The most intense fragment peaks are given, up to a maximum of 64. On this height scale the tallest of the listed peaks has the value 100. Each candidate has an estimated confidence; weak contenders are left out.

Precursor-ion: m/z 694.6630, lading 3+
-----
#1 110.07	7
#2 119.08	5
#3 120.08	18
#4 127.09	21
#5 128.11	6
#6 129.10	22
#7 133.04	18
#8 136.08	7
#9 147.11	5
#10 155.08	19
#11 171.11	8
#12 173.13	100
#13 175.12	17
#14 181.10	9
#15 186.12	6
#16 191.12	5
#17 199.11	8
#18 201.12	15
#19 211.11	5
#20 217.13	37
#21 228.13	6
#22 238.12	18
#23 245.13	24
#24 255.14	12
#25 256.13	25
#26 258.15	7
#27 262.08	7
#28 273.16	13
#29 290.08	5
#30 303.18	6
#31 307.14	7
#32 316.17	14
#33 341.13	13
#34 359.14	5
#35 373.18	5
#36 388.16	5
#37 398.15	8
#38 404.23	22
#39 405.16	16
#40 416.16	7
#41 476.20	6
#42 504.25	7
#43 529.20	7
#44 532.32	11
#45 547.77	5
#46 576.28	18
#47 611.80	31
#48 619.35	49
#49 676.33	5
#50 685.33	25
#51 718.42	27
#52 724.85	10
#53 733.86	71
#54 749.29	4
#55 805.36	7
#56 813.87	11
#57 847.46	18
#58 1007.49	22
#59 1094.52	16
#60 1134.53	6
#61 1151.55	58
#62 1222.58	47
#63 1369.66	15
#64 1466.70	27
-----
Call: SIGPTC[+57.0215]PFAGSC[+57.0215]EVSKTQR [near certain, 99%]
Modified residues: carbamidomethylation on C6 and carbamidomethylation on C12
Mass error: +0.1 ppm
Intensity explained: 88%
Neutral mass: 2080.967 Da
Residues the ladder does not order: S1-I2, P4-T5
Matched peaks:
-----
#1 110.07	7 "unknown"
#2 119.08	5 "unknown"
#3 120.08	18 "F immonium"
#4 127.09	21 "int. GP-CO"
#5 128.11	6 "unknown"
#6 129.10	22 "unknown"
#7 133.04	18 "C(cam) immonium"
#8 136.08	7 "unknown"
#9 147.11	5 "unknown"
#10 155.08	19 "int. GP"
#11 171.11	8 "int. IG"
#12 173.13	100 "a2"
#13 175.12	17 "y1"
#14 181.10	9 "int. PT-H2O"
#15 186.12	6 "unknown"
#16 191.12	5 "unknown"
#17 199.11	8 "int. PT"
#18 201.12	15 "b2"
#19 211.11	5 "unknown"
#20 217.13	37 "int. PF-CO"
#21 228.13	6 "unknown"
#22 238.12	18 "int. GPT-H2O"
#23 245.13	24 "int. PF"
#24 255.14	12 "unknown"
#25 256.13	25 "int. GPT"
#26 258.15	7 "b3"
#27 262.08	7 "int. TC[+57.0215]"
#28 273.16	13 "unknown"
#29 290.08	5 "int. C[+57.0215]E"
#30 303.18	6 "y2"
#31 307.14	7 "unknown"
#32 316.17	14 "int. PFA"
#33 341.13	13 "int. PTC[+57.0215]-H2O"
#34 359.14	5 "int. PTC[+57.0215]"
#35 373.18	5 "int. PFAG"
#36 388.16	5 "unknown"
#37 398.15	8 "unknown"
#38 404.23	22 "y3"
#39 405.16	16 "int. C[+57.0215]PF"
#40 416.16	7 "int. GPTC[+57.0215]"
#41 476.20	6 "int. C[+57.0215]PFA"
#42 504.25	7 "y8^2+"
#43 529.20	7 "unknown"
#44 532.32	11 "y4"
#45 547.77	5 "y9^2+"
#46 576.28	18 "y10^2+"
#47 611.80	31 "y11^2+"
#48 619.35	49 "y5"
#49 676.33	5 "y12-H2O^2+"
#50 685.33	25 "y12^2+"
#51 718.42	27 "y6"
#52 724.85	10 "y13-H2O^2+"
#53 733.86	71 "y13^2+"
#54 749.29	4 "unknown"
#55 805.36	7 "y14-NH3^2+"
#56 813.87	11 "y14^2+"
#57 847.46	18 "y7"
#58 1007.49	22 "y8"
#59 1094.52	16 "y9"
#60 1134.53	6 "y10-NH3"
#61 1151.55	58 "y10"
#62 1222.58	47 "y11"
#63 1369.66	15 "y12"
#64 1466.70	27 "y13"
-----

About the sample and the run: The technique used to fragment the peptides was HCD. Material: synthetic peptides.